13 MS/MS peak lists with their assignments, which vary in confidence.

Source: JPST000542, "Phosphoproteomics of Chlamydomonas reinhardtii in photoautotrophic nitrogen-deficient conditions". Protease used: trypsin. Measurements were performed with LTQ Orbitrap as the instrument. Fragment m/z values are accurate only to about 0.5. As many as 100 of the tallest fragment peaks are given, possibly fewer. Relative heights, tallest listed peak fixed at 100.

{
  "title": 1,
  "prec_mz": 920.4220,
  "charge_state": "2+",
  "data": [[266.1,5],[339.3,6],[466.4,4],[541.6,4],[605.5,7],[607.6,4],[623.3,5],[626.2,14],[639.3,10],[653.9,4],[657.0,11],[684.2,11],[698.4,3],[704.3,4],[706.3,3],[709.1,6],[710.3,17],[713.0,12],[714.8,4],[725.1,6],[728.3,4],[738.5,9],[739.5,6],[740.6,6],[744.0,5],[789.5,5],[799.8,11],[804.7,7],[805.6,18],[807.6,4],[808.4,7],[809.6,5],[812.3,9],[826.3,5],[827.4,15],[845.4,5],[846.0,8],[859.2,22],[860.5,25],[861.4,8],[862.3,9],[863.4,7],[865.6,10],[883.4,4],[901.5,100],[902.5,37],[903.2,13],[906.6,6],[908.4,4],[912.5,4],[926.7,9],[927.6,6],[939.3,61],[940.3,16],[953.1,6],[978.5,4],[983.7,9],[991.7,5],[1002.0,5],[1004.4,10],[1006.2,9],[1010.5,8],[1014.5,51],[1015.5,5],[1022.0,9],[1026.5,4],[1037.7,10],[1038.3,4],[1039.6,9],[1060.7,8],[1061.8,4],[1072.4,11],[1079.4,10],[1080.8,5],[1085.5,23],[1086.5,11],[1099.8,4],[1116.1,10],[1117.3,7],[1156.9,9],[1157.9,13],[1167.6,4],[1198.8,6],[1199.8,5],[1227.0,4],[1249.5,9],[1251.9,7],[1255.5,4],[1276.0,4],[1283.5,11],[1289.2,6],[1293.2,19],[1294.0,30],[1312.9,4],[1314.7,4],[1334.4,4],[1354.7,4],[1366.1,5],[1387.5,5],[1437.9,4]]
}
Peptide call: [+42.0106]-AS[+79.9663]TSSGAAALPSSDSPALK
Certainty: 0.35
Alternatives: [+42.0106]-ASTS[+79.9663]SGAAALPSSDSPALK (prob. 0.25); [+42.0106]-AST[+79.9663]SSGAAALPSSDSPALK (prob. 0.15); [+42.0106]-ASTSS[+79.9663]GAAALPSSDSPALK (prob. 0.10)
The site of the modification is ambiguous.
Measured neutral mass: 1838.829 Da
Peak identities, taking the likeliest candidate:
ion	m/z
b7	684.2
b9-H3PO4	728.3
b9	826.3
y9-H2O	883.4
y9	901.5
y9 M+1	902.5
b10	939.3
b10 M+1	940.3
y10	1014.5
y10 M+1	1015.5
y11	1085.5
y11 M+1	1086.5
y15-NH3	1354.7

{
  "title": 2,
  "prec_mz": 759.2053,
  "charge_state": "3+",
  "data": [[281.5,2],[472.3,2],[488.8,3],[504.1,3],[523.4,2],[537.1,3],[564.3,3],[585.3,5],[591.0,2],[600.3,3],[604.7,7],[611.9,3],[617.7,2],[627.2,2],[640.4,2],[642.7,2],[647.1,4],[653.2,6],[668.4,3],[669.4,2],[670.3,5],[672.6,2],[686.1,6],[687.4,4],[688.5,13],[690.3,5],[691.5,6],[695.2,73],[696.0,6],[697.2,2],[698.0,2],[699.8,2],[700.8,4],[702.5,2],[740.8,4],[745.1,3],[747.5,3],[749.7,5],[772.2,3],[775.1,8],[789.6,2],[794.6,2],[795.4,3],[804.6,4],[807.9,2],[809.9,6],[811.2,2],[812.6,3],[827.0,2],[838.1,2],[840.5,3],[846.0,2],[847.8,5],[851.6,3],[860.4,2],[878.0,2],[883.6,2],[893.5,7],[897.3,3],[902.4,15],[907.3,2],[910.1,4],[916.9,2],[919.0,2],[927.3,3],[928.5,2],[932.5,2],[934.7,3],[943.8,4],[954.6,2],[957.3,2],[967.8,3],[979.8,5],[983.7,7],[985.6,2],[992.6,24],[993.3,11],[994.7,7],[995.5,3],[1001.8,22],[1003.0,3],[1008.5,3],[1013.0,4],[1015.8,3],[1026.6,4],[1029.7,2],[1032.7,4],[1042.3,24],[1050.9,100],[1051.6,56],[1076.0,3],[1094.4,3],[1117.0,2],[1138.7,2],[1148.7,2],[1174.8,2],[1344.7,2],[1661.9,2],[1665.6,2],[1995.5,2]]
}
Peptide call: none found
Measured neutral mass: 2274.594 Da

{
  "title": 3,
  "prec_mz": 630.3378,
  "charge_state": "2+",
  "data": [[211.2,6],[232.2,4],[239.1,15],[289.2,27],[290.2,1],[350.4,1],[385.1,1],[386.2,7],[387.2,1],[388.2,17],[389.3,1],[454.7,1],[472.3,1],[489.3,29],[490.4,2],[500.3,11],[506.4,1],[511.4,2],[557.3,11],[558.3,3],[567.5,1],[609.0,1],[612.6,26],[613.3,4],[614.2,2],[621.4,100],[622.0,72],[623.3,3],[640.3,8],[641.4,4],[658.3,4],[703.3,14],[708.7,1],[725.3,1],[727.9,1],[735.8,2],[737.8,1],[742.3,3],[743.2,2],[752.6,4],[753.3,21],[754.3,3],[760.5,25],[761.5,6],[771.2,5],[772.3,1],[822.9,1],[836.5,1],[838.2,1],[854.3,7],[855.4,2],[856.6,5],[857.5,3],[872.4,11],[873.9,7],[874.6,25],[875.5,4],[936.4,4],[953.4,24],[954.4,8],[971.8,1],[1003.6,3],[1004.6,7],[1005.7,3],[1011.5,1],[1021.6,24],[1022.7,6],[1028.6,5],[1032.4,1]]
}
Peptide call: no reliable match
Measured neutral mass: 1258.661 Da

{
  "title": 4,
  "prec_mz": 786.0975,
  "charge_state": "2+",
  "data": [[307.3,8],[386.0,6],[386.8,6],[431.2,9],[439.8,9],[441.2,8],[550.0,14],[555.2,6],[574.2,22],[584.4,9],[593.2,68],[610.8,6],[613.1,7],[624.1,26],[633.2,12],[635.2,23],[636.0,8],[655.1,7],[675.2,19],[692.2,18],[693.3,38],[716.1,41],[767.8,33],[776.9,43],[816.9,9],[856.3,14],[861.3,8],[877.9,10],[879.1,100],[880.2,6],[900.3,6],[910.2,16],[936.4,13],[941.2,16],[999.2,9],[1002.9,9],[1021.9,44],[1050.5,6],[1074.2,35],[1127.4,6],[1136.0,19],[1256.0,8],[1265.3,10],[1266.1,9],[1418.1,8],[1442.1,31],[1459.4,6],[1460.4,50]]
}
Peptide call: none found
Measured neutral mass: 1570.180 Da

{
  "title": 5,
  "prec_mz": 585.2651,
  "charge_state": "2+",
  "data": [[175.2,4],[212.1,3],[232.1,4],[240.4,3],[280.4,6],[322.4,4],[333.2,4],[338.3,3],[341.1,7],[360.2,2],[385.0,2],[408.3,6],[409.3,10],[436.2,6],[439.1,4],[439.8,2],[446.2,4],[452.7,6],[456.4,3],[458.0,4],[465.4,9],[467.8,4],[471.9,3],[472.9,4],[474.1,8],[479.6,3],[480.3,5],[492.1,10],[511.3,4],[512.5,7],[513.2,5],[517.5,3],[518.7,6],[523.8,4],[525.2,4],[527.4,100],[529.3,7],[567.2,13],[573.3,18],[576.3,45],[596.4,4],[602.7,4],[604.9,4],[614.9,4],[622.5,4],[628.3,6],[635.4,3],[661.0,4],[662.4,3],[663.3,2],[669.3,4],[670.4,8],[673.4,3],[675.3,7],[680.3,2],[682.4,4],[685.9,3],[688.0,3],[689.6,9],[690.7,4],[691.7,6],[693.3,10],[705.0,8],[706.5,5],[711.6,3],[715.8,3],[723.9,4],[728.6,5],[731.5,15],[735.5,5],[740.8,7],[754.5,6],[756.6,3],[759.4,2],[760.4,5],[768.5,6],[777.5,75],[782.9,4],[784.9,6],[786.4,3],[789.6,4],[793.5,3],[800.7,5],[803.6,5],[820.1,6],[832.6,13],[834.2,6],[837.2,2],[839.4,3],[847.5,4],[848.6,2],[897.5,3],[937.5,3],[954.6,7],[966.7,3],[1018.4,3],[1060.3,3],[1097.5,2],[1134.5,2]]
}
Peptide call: no peptide assigned
Measured neutral mass: 1168.516 Da

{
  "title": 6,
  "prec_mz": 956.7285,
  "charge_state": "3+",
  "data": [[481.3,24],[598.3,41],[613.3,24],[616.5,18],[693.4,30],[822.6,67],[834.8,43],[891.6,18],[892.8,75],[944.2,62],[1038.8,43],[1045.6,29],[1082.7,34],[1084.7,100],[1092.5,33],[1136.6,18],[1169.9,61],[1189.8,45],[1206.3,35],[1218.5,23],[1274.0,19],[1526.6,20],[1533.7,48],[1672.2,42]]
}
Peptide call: unassigned
Measured neutral mass: 2867.164 Da

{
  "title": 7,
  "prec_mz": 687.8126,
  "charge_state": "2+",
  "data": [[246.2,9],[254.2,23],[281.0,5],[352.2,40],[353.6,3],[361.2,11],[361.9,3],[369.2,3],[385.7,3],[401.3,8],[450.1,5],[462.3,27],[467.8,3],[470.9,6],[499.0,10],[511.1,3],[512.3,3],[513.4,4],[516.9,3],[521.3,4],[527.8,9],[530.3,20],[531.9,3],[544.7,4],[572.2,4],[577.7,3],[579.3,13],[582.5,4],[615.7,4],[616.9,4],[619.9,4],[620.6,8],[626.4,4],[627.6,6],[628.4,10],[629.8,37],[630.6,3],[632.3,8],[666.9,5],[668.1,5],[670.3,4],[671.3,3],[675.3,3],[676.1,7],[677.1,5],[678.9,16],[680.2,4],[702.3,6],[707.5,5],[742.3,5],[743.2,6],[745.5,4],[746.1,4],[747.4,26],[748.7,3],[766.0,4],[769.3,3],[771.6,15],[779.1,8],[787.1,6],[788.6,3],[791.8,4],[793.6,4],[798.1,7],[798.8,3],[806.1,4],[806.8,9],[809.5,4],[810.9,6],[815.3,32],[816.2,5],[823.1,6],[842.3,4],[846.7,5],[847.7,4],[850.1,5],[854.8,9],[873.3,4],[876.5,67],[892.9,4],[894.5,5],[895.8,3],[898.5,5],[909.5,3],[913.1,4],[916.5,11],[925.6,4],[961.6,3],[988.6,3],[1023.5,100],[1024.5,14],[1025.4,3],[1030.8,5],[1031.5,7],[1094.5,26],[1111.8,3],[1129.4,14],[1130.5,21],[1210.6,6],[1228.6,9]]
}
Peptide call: unassigned
Measured neutral mass: 1373.611 Da

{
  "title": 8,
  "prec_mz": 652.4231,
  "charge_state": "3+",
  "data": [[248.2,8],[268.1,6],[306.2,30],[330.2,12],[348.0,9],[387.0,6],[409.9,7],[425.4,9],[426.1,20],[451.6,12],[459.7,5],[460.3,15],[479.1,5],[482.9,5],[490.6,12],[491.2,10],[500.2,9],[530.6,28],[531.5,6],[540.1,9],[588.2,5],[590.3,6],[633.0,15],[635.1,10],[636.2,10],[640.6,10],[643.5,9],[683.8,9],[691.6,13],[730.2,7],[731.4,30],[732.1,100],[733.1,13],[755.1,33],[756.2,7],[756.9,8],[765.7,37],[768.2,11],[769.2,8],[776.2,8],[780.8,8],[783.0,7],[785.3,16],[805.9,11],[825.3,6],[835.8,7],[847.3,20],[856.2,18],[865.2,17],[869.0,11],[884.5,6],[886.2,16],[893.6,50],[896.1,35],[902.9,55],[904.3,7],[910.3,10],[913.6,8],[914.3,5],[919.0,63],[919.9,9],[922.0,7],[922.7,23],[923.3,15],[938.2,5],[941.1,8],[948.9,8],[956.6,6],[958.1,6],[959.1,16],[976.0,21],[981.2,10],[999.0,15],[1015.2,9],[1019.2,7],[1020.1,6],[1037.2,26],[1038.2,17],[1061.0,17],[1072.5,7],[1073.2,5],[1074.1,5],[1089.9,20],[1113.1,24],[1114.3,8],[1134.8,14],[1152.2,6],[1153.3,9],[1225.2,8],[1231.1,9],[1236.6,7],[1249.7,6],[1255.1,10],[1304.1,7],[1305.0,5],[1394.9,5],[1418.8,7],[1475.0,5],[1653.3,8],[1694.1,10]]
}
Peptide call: unknown
Measured neutral mass: 1954.247 Da

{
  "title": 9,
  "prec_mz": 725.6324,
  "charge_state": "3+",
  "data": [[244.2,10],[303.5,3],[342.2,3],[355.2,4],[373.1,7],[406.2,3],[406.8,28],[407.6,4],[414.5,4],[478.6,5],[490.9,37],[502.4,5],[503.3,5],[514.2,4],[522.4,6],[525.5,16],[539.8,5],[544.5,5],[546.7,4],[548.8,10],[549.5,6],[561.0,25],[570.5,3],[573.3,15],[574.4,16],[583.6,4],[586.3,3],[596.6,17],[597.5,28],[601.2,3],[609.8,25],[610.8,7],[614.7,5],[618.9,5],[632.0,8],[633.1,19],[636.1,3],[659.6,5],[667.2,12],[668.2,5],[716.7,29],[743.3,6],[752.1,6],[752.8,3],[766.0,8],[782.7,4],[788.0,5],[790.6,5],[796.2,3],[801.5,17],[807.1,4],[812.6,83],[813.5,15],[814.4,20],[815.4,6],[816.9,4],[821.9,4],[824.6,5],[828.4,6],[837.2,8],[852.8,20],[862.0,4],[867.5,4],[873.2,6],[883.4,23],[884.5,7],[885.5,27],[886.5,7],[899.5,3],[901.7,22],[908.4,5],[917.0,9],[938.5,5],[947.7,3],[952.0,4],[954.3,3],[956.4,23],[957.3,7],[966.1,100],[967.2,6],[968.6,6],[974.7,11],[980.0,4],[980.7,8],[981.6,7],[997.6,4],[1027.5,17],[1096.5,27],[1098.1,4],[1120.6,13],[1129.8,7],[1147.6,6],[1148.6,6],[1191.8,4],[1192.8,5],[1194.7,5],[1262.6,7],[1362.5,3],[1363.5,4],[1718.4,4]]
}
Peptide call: unidentified
Measured neutral mass: 2173.875 Da

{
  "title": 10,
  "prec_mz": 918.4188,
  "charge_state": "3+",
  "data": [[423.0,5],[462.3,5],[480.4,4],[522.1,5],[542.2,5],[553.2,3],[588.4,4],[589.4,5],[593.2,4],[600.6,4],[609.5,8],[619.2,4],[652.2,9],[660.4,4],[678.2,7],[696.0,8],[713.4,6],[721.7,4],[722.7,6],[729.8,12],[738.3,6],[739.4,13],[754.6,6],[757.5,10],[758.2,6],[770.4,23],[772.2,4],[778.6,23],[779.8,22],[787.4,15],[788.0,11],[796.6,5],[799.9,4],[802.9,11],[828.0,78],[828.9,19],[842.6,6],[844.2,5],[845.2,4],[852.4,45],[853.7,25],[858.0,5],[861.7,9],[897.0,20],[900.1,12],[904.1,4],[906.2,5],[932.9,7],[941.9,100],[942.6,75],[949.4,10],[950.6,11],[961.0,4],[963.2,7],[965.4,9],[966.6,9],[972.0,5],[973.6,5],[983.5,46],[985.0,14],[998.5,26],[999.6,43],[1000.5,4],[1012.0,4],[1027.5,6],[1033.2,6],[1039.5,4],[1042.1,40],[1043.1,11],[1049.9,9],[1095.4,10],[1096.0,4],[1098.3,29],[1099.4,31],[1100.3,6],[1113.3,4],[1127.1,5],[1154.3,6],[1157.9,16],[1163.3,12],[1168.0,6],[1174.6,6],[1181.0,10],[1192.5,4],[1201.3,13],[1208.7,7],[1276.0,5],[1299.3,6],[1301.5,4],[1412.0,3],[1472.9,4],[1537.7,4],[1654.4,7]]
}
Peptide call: VEEAAGLSRSLPPEAFY[+79.9663]NSLIS[+79.9663]DK
Certainty: 0.25
Alternatives: VEEAAGLSRSLPPEAFY[+79.9663]NS[+79.9663]LISDK (prob. 0.25)
The site of the modification is ambiguous.
Measured neutral mass: 2752.235 Da
Peak identities, taking the likeliest candidate:
ion	m/z
y4	542.2
b8-H2O	739.4
b15++	754.6
b8	757.5
b16++	828.0
b17++	949.4
b10-NH3	983.5
y17++	1042.1
b19++ or y18-H3PO4++	1049.9
y8	1099.4
y8 M+1	1100.3
y20++ or b21++	1163.3

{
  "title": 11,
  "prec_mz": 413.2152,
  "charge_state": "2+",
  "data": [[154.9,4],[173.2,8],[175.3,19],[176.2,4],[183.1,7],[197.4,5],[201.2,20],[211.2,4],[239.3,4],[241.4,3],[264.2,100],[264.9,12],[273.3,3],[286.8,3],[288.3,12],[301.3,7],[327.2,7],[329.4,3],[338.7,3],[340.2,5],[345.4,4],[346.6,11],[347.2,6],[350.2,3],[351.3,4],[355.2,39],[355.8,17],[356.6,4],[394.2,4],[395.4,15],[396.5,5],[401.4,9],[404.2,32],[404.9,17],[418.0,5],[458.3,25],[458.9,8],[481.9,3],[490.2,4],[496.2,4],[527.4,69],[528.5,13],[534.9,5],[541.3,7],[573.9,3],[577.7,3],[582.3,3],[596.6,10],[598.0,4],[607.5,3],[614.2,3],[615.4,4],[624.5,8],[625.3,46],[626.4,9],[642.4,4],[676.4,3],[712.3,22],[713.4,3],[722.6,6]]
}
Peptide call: LSS[+79.9663]GLLR
Certainty: 0.98
Alternatives: none
Intensity explained: 60%; Measured neutral mass: 824.416 Da; Order not shown by the fragments: none
Peak identities:
ion	m/z
a2	173.2
y1	175.3
b2-H2O	183.1
b2	201.2
y5-H3PO4++	264.2
y2	288.3
b4-H3PO4	327.2
a3	340.2
b3-H2O	350.2
y3	401.4
precursor-H2O++	404.2
y4	458.3
y5-H3PO4	527.4
y5-H3PO4 M+1	528.5
y5-H2O	607.5
y5	625.3
y5 M+1	626.4
y6	712.3
y6 M+1	713.4

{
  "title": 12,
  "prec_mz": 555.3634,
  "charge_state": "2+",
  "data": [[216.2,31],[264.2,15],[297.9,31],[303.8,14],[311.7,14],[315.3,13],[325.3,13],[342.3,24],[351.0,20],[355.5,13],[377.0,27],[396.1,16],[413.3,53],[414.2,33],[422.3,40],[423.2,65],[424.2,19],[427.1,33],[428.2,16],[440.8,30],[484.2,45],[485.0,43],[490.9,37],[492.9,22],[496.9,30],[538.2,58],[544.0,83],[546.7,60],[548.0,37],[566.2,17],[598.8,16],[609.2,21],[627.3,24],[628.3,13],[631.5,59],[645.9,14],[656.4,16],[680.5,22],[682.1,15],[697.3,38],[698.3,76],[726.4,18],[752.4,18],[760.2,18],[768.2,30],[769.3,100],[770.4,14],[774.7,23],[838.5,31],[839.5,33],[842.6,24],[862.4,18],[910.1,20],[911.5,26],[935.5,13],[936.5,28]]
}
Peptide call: no peptide assigned
Measured neutral mass: 1108.712 Da

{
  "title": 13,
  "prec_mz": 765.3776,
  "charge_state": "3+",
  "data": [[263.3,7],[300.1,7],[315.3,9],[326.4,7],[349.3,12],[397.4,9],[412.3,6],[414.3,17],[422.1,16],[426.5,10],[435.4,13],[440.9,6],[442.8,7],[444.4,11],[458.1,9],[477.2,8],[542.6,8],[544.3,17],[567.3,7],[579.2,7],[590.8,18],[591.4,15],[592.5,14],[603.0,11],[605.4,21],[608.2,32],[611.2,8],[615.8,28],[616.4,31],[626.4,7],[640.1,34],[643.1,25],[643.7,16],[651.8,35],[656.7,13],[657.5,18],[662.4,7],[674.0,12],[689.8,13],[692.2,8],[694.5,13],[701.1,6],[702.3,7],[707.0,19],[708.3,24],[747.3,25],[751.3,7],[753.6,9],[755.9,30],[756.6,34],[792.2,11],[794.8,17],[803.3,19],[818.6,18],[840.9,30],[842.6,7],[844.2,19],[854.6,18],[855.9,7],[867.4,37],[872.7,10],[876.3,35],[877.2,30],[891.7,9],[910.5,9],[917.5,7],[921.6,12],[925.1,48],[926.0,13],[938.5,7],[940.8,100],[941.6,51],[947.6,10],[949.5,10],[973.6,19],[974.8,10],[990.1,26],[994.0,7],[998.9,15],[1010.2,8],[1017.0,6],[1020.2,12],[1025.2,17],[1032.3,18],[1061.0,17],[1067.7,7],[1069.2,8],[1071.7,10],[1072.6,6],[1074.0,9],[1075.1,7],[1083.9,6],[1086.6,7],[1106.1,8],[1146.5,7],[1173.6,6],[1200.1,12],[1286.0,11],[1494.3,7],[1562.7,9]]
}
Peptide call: no reliable match
Measured neutral mass: 2293.111 Da